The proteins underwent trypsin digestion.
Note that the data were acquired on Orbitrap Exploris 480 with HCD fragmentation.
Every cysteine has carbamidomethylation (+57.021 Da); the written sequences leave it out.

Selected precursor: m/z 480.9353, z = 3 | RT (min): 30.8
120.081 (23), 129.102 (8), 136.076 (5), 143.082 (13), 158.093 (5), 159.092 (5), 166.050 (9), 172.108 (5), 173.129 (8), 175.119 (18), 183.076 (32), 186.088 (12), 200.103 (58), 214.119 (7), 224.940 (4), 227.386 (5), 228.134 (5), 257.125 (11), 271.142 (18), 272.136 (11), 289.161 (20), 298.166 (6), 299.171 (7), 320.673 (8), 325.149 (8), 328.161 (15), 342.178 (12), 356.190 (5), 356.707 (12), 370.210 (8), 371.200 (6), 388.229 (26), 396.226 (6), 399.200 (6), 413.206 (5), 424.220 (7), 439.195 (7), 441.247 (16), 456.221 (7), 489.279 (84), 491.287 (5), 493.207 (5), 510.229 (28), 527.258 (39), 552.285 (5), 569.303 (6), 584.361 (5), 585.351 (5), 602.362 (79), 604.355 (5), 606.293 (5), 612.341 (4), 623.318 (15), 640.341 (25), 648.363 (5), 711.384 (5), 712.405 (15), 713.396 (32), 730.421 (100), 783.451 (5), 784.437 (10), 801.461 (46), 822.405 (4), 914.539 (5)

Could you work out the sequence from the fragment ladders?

Given a precursor m/z of 480.9353 and a charge of 3+, the neutral mass equals 1439.784 Da.

With water plus a proton (19.018) as the starting point, the y ladder from the C-terminus reads:
y1 175.119: +156.101 = R
y2 289.161: +114.042 = N
y3 388.229: +99.068 = V
y4 489.279: +101.050 = T
y5 602.362: +113.083 = L/I
y6 730.421: +128.059 = Q
y7 801.461: +71.040 = A
y8 914.539: +113.078 = L/I
Last y ion to MH+: 526.25 = an unassigned stretch

b series | from N-terminus | start H+ (1.007):
b2 200.103: +199.096 = possibly A + Q
b3 271.142: +71.039 = A
b4 342.178: +71.036 = A
b6 527.258: +185.080 = possibly A + N, or G + Q
b7 640.341: +113.083 = L/I
b8 711.384: +71.043 = A

So far the sequence reads [199.096]AA[185.080]LAQLTVNR, with masses in place of the unread parts. L stands for leucine or isoleucine, which have the same mass.

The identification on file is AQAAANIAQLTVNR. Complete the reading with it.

- AQ: calculated 199.096, observed 199.096
- AN: calculated 185.080, observed 185.080
Peptide mass: 1439.784 Da (calculated).

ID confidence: secure, 99%
Matched peaks: y1 +R (175.119), y2 +N (289.161), y3 +V (388.229), y4 +T (489.279), y5 +L (602.362), y6 +Q (730.421), y7 +A (801.461), y8 +I (914.539), b2 +AQ (200.103), b3 +A (271.142), b4 +A (342.178), b6 +AN (527.258), b7 +I (640.341), b8 +A (711.384), y1-NH3 (158.093), y2-NH3 (272.136), y3-NH3 (371.200), y6-H2O (712.405), y6-NH3 (713.396), y6-H2O^2 (356.707), y7-H2O (783.451), y7-NH3 (784.437), y12-H2O^2 (612.341), b2-NH3 (183.076), b4-NH3 (325.149), b6-NH3 (510.229), b7-NH3 (623.318), b9-NH3 (822.405), a2 (172.108), internal AA (143.082), internal AN (186.088), internal VN (214.119), internal NI (228.134), internal AAN (257.125), internal ANI (299.171), internal AAAN (328.161), internal AANI (370.210)